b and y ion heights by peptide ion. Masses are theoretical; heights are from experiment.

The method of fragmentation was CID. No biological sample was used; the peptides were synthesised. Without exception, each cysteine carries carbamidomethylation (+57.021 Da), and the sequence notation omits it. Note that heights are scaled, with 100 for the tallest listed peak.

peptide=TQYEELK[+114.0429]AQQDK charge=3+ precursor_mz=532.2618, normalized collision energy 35
195.6028 3 y(3)++
230.1135 10 b(2)
262.1397 2 y(2)
390.1983 3 y(3)
393.1768 1 b(3)
416.2196 10 y(6)++
472.7616 4 y(7)++
503.7456 2 b(7)++
518.2569 4 y(4)
522.2195 1 b(4)
589.2940 18 y(5)
601.8042 3 y(9)++
651.2620 3 b(5)
683.3359 100 y(10)++
747.3652 4 y(11)++
764.3461 4 b(6)
831.4319 3 y(6)

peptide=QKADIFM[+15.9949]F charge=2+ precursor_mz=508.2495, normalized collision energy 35
166.0863 31 y(1)
222.1161 3 b(4)++
278.6581 3 b(5)++
313.1216 53 y(2)
328.1979 4 b(3)
352.1923 4 b(6)++
425.7100 100 b(7)++
443.2249 9 b(4)
444.2202 2 y(7)++
460.1901 53 y(3)
556.3090 17 b(5)
573.2741 8 y(4)
688.3011 4 y(5)
703.3774 25 b(6)
759.3382 21 y(6)
850.4128 28 b(7)
887.4332 2 y(7)

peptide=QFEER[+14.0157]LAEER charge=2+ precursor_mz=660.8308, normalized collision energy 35
276.1343 3 b(2)
304.1616 100 y(2)
394.2247 24 y(6)++
405.1768 2 b(3)
433.2041 5 y(3)
458.7460 51 y(7)++
504.2412 9 y(4)
509.2536 2 b(8)++
523.2673 6 y(8)++
534.2195 2 b(4)
573.7749 2 b(9)++
596.8015 12 y(9)++
617.3253 28 y(5)
704.3362 2 b(5)
787.4421 7 y(6)
817.4203 2 b(6)
888.4574 5 b(7)
916.4847 4 y(7)
1017.5000 83 b(8)
1146.5426 28 b(9)